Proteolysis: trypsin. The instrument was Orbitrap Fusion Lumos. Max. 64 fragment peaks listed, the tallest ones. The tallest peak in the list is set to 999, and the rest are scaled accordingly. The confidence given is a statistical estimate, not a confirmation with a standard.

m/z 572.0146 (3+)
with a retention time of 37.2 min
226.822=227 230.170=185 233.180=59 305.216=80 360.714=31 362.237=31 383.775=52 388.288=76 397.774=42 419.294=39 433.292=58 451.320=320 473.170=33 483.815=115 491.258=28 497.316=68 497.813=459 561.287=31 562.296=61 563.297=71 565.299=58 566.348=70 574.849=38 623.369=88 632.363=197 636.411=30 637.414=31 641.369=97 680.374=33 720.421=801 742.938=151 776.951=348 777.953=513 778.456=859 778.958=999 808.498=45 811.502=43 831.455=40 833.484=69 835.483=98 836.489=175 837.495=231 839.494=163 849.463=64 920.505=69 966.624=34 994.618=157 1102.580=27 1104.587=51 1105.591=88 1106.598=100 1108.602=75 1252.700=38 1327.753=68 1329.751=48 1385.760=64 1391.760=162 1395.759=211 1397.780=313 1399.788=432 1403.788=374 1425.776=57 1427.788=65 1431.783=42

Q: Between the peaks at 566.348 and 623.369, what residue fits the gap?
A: Observed difference: 57.021. Matching residue: glycine (G). Residue mass: 57.021.

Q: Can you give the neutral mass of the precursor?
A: That works out to 1713.022 Da: (m/z − 1.00728) × 3.

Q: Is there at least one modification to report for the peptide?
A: Yes; a TMTpro tag on the N-terminus, a TMTpro tag on K2 and a TMTpro tag on K8.

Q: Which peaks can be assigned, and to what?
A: y1+ (451.320), y2+ (566.348), y3+ (623.369), y4+ (720.421), y4++ (360.714), y5+ (849.463), y6+ (920.505), b1+ (362.237), b2++ (397.774), b3++ (433.292), b4+ (994.618), b4++ (497.813), b6++ (574.849), b7++ (632.363), y5-H2O+ (831.455), a4+ (966.624), tag ion (305.216)

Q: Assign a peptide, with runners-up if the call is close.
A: (tmtpro)-GK(tmtpro)AEPGDK(tmtpro) (very high)

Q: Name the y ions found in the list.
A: y1, y2, y3, y4, y5 and y6.